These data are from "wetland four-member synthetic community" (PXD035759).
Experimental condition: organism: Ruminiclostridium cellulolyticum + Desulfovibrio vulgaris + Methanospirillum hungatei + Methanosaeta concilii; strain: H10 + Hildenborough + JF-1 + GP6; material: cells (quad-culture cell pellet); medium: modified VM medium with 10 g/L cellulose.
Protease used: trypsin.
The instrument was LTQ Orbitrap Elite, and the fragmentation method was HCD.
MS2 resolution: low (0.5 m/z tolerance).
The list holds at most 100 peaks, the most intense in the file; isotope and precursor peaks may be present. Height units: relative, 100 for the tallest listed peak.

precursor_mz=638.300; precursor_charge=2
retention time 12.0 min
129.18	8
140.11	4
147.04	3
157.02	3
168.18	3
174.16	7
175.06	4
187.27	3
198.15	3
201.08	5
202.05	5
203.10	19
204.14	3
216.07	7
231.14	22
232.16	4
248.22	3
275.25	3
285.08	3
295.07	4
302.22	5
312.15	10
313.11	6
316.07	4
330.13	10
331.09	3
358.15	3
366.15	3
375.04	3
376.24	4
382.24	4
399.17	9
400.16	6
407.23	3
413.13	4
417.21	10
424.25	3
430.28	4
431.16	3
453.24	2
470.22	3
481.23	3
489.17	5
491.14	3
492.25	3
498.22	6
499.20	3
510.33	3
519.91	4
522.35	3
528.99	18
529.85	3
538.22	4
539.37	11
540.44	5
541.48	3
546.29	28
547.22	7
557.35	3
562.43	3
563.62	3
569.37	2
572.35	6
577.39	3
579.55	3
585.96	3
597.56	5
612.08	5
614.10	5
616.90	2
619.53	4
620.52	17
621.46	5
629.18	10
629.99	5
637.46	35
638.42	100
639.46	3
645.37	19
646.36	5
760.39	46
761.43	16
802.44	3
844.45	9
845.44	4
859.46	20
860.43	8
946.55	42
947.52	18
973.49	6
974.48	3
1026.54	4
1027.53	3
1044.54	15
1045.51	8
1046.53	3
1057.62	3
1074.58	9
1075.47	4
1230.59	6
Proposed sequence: NSQSVDVGNAER [near certain, 99%]
Mods: none | Molecular formula: C49H82N18O22 | Organism: Ruminiclostridium cellulolyticum | Precursor neutral mass: 1274.585 Da | Stretches of unproven order: N1-S2, N9-R12
Annotated peaks:
174.16: a(2)
202.05: b(2)
302.22: a(3)
312.15: b(3)-18
330.13: b(3)
358.15: y(3)-17
399.17: b(4)-18
417.21: b(4)
430.28: y(8)^2
489.17: y(4)
498.22: b(5)-18
546.29: y(5)
547.22: y(5) isotope
629.18: precursor-18^2
645.37: y(6)
646.36: y(6) isotope
760.39: y(7)
761.43: y(7) isotope
859.46: y(8)
860.43: y(8) isotope
946.55: y(9)
947.52: y(9) isotope
1057.62: y(10)-17
1074.58: y(10)
1075.47: y(10) isotope